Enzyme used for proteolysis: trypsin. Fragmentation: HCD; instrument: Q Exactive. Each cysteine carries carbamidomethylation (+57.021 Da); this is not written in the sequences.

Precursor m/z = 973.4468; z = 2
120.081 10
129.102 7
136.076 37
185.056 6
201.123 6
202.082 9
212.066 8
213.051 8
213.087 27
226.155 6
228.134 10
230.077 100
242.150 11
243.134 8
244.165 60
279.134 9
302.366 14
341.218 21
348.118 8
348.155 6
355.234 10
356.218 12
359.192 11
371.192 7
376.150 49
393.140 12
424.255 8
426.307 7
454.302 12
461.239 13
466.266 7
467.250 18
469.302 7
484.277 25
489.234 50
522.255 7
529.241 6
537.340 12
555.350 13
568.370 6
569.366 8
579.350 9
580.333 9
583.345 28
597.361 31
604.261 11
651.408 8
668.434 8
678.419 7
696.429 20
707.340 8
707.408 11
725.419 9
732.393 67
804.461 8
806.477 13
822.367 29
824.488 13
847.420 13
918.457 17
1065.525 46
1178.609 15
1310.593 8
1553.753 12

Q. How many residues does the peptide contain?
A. 16 residues in total.

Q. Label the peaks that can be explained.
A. 244.165 -> y_2, 359.192 -> y_3, 522.255 -> y_4, 732.393 -> y_6, 847.420 -> y_7, 918.457 -> y_8, 1065.525 -> y_9, 1178.609 -> y_10, 1553.753 -> y_13, 230.077 -> b_2, 393.140 -> b_3, 129.102 -> y_1-H2O, 226.155 -> y_2-H2O, 212.066 -> b_2-H2O, 213.051 -> b_2-NH3, 202.082 -> a_2, 213.087 -> internal PD, 376.150 -> internal YPD, 489.234 -> internal PDYI, 707.340 -> internal PDYIFA, 120.081 -> immonium F, 136.076 -> immonium Y

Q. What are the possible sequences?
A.
1) DNYPDYIFADPLYDPK	99%